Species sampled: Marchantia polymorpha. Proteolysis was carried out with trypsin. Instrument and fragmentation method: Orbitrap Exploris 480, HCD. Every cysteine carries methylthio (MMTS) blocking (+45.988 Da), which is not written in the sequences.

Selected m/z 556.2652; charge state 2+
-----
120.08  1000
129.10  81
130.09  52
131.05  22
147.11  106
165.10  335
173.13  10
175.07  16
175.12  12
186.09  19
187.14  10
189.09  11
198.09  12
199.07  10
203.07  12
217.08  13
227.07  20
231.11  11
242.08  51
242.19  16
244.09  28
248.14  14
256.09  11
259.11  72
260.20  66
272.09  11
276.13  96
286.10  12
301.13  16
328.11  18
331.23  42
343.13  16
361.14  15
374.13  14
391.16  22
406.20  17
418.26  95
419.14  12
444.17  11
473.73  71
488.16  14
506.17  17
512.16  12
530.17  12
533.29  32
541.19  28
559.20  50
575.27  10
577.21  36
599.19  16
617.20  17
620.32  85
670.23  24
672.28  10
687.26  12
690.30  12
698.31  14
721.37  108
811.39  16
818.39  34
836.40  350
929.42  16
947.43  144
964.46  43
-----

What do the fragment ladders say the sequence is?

Converting the precursor at m/z 556.2652 (2+) to neutral mass gives 1110.516 Da.

From a start of water plus a proton (19.018), the y ions read from the C-terminal end:
y1 147.11: +128.09 = K
y2 260.20: +113.09 = L/I
y3 331.23: +71.03 = A
y4 418.26: +87.03 = S
y5 533.29: +115.03 = D
y6 620.32: +87.03 = S
y7 721.37: +101.05 = T
y8 836.40: +115.03 = D
y9 964.46: +128.06 = Q
Spacing between the final y ion and MH+: 147.06 = F

Reading from the N-terminal end, the b series starts at a proton (1.007):
b2 276.13: +275.12 = a gap that could be F + Q, or K + M(+15.99)
b3 391.16: +115.03 = D

The peptide in the match is FQDTSDSALK, at 1110.519 Da by calculation. The mass differences alone cannot distinguish L from I.

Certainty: 0.99
Ion assignments: 120.08: Imm-F, 836.40: y8, 947.43: y9-17, 721.37: y7, 147.11: y1, 276.13: b2, 418.26: y4, 620.32: y6, 129.10: y1-18, 259.11: b2-17, 473.73: y9-18^2, 260.20: y2, 130.09: y1-17, 964.46: y9, 331.23: y3, 818.39: y8-18, 533.29: y5, 244.09: internal-QD, 391.16: b3, 175.07: internal-SD-28, 242.19: y2-18, 361.14: internal-SDSA, 248.14: a2, 374.13: b3-17, 217.08: internal-DT, 203.07: internal-SD, 419.14: internal-DTSD, 189.09: internal-TS, 199.07: internal-DT-18